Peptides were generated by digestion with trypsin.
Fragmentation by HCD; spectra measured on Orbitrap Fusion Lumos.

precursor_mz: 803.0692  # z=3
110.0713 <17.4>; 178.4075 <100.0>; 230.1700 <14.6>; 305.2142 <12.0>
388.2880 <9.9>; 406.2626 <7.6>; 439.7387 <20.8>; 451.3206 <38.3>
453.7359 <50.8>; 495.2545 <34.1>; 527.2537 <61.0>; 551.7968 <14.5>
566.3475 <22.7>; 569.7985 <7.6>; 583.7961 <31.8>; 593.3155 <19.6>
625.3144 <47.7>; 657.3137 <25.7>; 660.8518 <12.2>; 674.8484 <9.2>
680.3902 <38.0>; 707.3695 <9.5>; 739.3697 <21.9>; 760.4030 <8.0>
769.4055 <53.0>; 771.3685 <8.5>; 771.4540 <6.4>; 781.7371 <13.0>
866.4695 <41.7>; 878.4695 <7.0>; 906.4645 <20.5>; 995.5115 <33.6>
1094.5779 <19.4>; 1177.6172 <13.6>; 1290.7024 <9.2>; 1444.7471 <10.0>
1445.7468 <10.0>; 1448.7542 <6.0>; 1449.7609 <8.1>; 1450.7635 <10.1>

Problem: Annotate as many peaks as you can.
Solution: 451.3206 y1; 566.3475 y2; 680.3902 y3; 866.4695 y4; 995.5115 y5; 1094.5779 y6; 406.2626 b1; 769.4055 b4; 906.4645 b5; 453.7359 b5++; 527.2537 b6++; 583.7961 b7++; 657.3137 b8++; 771.3685 b10++; 1177.6172 y7-CH4SO; 1290.7024 y8-CH4SO; 878.4695 a5; 781.7371 parent-CH4SO+++; 110.0713 imm. H; 305.2142 whole tag

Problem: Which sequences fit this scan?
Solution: (tmtpro)-TFTDHM(ox)LM(ox)VEWNDK(tmtpro), 99%

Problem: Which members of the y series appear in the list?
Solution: y1, y2, y3, y4, y5 and y6.

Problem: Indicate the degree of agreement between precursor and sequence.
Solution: The m/z calculates to 803.0688, so the error is +0.5 ppm.

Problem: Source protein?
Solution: Branched-chain-amino-acid aminotransferase, mitochondrial (BCAT2, O15382), residues 60 to 73.

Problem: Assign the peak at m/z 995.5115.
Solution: The peak at m/z 995.5115 is y5: the last 5 residues (EWNDK), charge 1+.